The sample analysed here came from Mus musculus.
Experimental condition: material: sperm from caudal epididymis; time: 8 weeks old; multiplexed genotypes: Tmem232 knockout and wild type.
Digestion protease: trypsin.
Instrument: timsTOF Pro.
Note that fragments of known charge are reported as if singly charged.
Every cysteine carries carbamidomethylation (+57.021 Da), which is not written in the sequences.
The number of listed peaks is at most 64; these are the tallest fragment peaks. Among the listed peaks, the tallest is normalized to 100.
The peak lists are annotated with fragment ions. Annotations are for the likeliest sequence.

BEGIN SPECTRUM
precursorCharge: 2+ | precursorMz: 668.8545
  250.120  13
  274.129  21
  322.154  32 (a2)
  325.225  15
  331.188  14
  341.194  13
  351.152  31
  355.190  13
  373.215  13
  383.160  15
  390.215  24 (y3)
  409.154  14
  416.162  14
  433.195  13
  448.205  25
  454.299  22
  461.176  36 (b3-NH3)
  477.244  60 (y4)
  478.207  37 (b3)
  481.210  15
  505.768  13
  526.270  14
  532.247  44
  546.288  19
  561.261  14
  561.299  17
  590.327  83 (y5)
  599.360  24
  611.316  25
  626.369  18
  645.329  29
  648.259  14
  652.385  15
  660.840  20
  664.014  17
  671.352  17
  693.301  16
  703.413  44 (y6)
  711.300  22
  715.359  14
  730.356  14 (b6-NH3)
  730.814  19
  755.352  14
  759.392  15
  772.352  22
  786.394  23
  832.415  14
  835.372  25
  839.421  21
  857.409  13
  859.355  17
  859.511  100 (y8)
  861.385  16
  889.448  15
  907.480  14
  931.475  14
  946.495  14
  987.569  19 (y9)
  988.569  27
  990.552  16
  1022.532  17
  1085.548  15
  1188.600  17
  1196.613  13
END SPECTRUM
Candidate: WYQVGIISWGK - firm
Modifications: none; Mass error: -2.3 ppm; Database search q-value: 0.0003; Neutral mass: 1335.694 Da; Order not fixed by the main ion series: W1-Y2, V4-G5, W9-K11